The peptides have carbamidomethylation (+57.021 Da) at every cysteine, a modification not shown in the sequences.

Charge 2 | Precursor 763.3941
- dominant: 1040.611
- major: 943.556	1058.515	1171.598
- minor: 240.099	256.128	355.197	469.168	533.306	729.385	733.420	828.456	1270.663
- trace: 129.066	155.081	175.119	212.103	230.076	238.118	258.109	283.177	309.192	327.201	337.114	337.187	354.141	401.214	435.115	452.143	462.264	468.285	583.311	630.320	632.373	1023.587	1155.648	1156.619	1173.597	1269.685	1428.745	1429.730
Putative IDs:
1. PGTVIDDVVTQPER	secure
Elemental formula: C65H108N18O24 | Monoisotopic mass: 1524.7784 Da | Error: -3.1 ppm | Share of listed intensity explained: 35% | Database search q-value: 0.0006 | Protein match: Piwi-like protein Siwi (LOC113497222, A0A7E5VWI4) | Location: 803-816 | Protein's organism: Trichoplusia ni | Residues whose order the peaks leave open: T10-Q11, P12-E13
Peak assignments: 155.081: b2; 175.119: y1; 238.118: b3-H2O; 256.128: b3; 327.201: a4; 337.187: b4-H2O; 355.197: b4; 401.214: y3; 468.285: b5; 583.311: b6; 630.320: y5; 729.385: y6; 828.456: y7; 1058.515: y9; 1171.598: y10; 1270.663: y11; 1428.745: y13

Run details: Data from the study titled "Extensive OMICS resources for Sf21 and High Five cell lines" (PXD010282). Species listed for the study: Spodoptera frugiperda and Trichoplusia ni. Sample details: strain: High Five; material: cells; extract: tryptic peptides, high pH reversed-phase prefractionated; method: MaxQuant Andromeda peak list, HCD FTMS. Protease for the digest: trypsin. Note that fragments of known charge are reported as if singly charged.